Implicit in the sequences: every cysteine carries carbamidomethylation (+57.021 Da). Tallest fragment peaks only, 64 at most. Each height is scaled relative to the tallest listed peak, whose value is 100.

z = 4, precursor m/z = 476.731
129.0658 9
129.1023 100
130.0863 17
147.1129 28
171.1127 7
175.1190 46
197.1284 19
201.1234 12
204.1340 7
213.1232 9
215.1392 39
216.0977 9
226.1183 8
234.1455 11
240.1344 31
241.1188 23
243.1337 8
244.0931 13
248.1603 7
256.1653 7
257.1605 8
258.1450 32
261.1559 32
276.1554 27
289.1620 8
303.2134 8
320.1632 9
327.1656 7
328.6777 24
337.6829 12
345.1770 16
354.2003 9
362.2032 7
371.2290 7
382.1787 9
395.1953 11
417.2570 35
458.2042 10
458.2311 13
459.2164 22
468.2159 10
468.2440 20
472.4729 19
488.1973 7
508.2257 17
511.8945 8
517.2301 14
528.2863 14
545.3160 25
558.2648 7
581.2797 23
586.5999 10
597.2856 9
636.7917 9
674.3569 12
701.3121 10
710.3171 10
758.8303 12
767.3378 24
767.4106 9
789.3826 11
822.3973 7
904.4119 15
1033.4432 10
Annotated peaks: y1-H2O at 129.1023 | y1-NH3 at 130.0863 | y1 at 147.1129 | int. EI-CO at 215.1392 | int. NE-CO at 216.0977 | b2-H2O at 240.1344 | b2-NH3 at 241.1188 | int. EI at 243.1337 | int. NE at 244.0931 | b2 at 258.1450 | y2 at 303.2134 | y5-H2O^2 at 328.6777 | y5^2 at 337.6829 | b3-NH3 at 354.2003 | b3 at 371.2290 | y6^2 at 395.1953 | y3 at 417.2570 | b4-NH3 at 468.2440 | prec-NH3^4 at 472.4729 | int. KEDD at 488.1973 | y8-H2O^2 at 508.2257 | y12^3 at 511.8945 | y8^2 at 517.2301 | y4-NH3 at 528.2863 | y4 at 545.3160 | b9^2 at 558.2648 | y9^2 at 581.2797 | b14^3 at 586.5999 | b5-NH3 at 597.2856 | y10-H2O^2 at 636.7917 | y5 at 674.3569 | y11-H2O^2 at 701.3121 | y11^2 at 710.3171 | y12-NH3^2 at 758.8303 | y12^2 at 767.3378 | y6 at 789.3826 | y7 at 904.4119 | y8 at 1033.4432
Peptide: KEINEEKEDDEQNRK - near certain, 99%
Backbone bonds with an ion: 12 of 14 | Protein: Palmdelphin (PALMD, Q9NP74) | Residues: 157-171

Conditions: Source species: Homo sapiens. Sample conditions: clinical group: histologically normal; time: adult; material: heart; extract: SDS-PAGE gel protein fractionation; method: gel fractionation, LTQ Orbitrap Elite; fraction: 10. Proteins were cut into peptides with trypsin. The data were collected using HCD fragmentation.